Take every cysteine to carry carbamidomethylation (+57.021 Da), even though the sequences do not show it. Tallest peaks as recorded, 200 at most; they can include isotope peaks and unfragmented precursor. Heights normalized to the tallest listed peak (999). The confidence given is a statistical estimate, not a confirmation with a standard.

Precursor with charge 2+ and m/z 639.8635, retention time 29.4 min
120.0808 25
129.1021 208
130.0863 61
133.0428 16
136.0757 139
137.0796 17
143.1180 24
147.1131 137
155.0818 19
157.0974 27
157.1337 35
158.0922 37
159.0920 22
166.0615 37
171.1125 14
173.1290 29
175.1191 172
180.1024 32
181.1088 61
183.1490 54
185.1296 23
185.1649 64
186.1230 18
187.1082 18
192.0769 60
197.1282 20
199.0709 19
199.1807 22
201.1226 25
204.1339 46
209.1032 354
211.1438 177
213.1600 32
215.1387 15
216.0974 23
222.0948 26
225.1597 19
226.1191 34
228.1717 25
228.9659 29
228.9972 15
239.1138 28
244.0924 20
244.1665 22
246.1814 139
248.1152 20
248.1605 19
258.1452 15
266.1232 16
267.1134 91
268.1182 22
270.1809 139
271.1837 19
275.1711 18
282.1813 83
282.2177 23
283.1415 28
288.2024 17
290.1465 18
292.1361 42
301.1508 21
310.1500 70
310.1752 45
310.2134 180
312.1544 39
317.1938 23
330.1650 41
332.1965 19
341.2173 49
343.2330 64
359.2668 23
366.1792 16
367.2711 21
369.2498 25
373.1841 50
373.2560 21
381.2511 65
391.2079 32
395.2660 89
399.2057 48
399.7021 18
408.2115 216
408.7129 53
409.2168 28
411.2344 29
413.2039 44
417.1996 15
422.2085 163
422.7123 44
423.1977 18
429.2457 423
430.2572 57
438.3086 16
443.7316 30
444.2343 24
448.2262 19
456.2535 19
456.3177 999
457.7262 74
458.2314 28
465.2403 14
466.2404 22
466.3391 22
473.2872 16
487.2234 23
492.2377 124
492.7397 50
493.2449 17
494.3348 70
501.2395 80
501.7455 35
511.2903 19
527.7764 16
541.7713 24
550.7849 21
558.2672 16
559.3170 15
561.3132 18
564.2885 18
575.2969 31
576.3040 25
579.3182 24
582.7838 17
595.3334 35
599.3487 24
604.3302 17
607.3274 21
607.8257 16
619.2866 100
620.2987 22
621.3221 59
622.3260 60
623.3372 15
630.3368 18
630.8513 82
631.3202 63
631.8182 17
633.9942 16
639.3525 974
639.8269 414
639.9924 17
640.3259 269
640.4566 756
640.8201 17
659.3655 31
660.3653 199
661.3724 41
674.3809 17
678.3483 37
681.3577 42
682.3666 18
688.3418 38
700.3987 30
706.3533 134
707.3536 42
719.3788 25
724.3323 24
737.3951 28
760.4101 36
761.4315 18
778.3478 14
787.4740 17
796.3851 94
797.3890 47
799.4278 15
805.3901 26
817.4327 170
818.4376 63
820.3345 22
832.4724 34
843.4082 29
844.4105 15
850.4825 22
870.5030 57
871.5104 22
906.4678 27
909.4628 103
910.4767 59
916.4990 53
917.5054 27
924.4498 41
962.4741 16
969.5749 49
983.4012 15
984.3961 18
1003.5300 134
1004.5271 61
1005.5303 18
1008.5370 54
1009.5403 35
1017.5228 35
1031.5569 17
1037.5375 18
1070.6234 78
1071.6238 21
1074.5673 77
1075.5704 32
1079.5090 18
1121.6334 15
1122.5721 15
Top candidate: AHTVGITGIPGAGK
Reliability: high, 99%
Modifications: none; Molecular formula: C56H95N17O17; Calculated mass: 1277.7092 Da; Mass error: +2.5 ppm; Explained intensity: 19%; Bond coverage: 12 of 13; Precursor neutral mass: 1277.712 Da
Interpreted peaks:
429.25 y5
209.10 b2
129.10 y1-H2O
270.18 int VGI
147.11 y1
630.85 prec-H2O 2+
1070.62 y12
310.15 b3
181.11 a2
130.09 y1-NH3
870.50 y10
969.57 y11
204.13 y2
292.14 b3-H2O
595.33 y13-H2O 2+
832.47 b9-H2O
226.12 int PGA
391.21 b4-H2O
700.40 y8
283.14 int PGAG
737.40 b8
719.38 b8-H2O
599.35 y7
579.32 b6
466.24 b5
850.48 b9
871.51 y10 iso1
1071.62 y12 iso1
332.20 y4
271.18 int VGI iso1
448.23 b5-H2O
275.17 y3
561.31 b6-H2O
187.11 y2-NH3
186.12 y2-H2O
258.15 y3-NH3

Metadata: Recorded for this sample: organism: Metallosphaera javensis and Candidatus Micrarchaeota ARM-1; material: whole cells; treatment: co-culture with symbiont ARM-1. The proteins underwent trypsin digestion. MS2 spectra: HCD, acquired on Orbitrap Exploris 480.